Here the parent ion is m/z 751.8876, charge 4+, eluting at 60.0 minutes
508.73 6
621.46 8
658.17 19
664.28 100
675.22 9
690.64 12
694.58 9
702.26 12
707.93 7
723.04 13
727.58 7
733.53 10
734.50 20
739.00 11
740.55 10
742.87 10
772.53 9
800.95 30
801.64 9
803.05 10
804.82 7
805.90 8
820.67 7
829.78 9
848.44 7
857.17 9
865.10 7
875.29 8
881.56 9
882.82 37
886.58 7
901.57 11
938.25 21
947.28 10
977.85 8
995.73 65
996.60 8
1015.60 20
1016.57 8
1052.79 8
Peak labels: 621.46 [b11++]; 664.28 [y16+++]; 727.58 [y12++]; 772.53 [b7]; 800.95 [y13++]; 882.82 [y14++]; 901.57 [b8]; 938.25 [y15-H2O++]; 947.28 [y15++]; 995.73 [y16++]; 1015.60 [b9]; 1016.57 [b9 isotope]; 1052.79 [y17++]
Sequence: TGHLIYSENPEYFNQIFSDFIKKTL
ID confidence: low, 45%
Not ruled out: TGHLIYSENPEYFNQIFSDFLKKTL (low, 45%)
Leucine and isoleucine cannot be told apart here.

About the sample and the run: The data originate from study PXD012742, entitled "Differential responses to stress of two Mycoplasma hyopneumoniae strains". The study's record names Mesomycoplasma hyopneumoniae J and Mesomycoplasma hyopneumoniae 7448. Conditions of this sample: strain: 7448; treatment: control (no stress). Protein cleavage by trypsin. Instrument = LTQ Orbitrap Elite; fragmentation = CID. Fragment masses are of low resolution, good to about 0.5 m/z.